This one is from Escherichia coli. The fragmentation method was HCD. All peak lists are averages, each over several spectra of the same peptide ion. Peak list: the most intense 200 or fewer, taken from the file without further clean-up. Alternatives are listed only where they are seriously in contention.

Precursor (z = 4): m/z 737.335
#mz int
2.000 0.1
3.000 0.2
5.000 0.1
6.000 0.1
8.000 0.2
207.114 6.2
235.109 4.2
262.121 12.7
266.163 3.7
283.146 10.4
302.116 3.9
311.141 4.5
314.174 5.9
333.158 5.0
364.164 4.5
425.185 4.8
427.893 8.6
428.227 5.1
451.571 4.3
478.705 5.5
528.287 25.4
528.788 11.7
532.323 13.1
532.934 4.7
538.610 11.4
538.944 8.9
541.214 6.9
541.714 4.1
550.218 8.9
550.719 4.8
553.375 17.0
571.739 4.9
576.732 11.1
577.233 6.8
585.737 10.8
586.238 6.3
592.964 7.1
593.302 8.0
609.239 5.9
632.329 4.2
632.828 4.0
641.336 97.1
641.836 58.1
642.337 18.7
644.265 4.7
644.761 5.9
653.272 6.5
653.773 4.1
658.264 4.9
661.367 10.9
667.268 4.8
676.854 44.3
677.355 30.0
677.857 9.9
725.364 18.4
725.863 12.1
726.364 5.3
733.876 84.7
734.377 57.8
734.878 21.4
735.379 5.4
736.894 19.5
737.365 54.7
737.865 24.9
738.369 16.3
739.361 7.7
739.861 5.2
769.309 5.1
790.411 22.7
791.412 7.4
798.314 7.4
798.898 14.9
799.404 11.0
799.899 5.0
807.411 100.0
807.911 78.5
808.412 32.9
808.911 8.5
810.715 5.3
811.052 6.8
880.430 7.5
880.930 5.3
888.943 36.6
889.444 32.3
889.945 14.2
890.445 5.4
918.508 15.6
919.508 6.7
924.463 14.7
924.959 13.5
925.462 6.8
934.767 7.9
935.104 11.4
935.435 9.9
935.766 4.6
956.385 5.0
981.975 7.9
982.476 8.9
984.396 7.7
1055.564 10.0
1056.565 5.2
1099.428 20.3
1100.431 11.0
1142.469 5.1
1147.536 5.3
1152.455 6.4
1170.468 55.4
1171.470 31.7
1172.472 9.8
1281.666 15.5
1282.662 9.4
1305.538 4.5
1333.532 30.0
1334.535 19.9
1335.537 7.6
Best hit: GSGEWHGSWDAYFNAPEHKEEGATKR (prob. 99%)
Backbone bonds with an ion: 15 of 25
Taxon: Escherichia coli
Order not fixed by the main ion series: G1-S2, G3-W5, H6-S8, P16-E17, G22-R26
What each peak is: 807.411: y14^2; 641.336: y11^2; 733.876: y13^2; 807.911: y14^2 13C; 641.836: y11^2 13C; 734.377: y13^2 13C; 1170.468: b11; 676.854: y12^2; 888.943: y15^2; 808.412: y14^2 13C2; 889.444: y15^2 13C; 1171.470: b11 13C; 1333.532: b12; 677.355: y12^2 13C; 528.287: y9^2; 790.411: y7; 734.878: y13^2 13C2; 1099.428: b10; 1334.535: b12 13C; 642.337: y11^2 13C2; 725.364: y13-NH3^2; 918.508: y8; 1281.666: y11; 798.898: y14-NH3^2; 924.463: y16^2; 889.945: y15^2 13C2; 924.959: y16^2 13C; 532.323: y5; 262.121: internal FN; 725.863: y13-NH3^2 13C; 528.788: y9^2 13C; 538.610: y14^3; 935.104: y24^3 13C; 576.732: b11-H2O^2; 1100.431: b10 13C; 799.404: y14-NH3^2 13C; 661.367: y6; 585.737: b11^2; 283.146: internal NAP; 1055.564: y9; 677.857: y12^2 13C2; 935.435: y24^3 13C2; 1172.472: b11 13C2; 1282.662: y11 13C; 982.476: y17^2 13C; 538.944: y14^3 13C; 550.218: b10^2; 427.893: y11^3; 808.911: y14^2 13C3; 593.302: y15^3 13C; 934.767: y24^3; 981.975: y17^2; 984.396: b9; 1335.537: b12 13C2; 880.430: y15-NH3^2; 798.314: b8; 791.412: y7 13C; 592.964: y15^3; 541.214: b10-H2O^2; 811.052: y21^3 13C; 925.462: y16^2 13C2; 577.233: b11-H2O^2 13C; 919.508: y8 13C; 1152.455: b11-H2O; 586.238: b11^2 13C; 207.114: internal AY-CO; 735.379: y13^2 13C3; 890.445: y15^2 13C3; 810.715: y21^3; 726.364: y13-NH3^2 13C2; 880.930: y15-NH3^2 13C; 1056.565: y9 13C; 428.227: y11^3 13C; 1142.469: a11; 799.899: y14-NH3^2 13C2; 333.158: internal FNA; 658.264: b12-H2O^2; 550.719: b10^2 13C; 425.185: internal YFN; 667.268: b12^2; 935.766: y24^3 13C3; 364.164: internal PEH; 1305.538: a12; 311.141: internal YF; 451.571: y12^3; 632.329: y11-H2O^2; 235.109: internal AY; 541.714: b10-H2O^2 13C; 632.828: y11-H2O^2 13C; 302.116: internal WD; 266.163: internal HK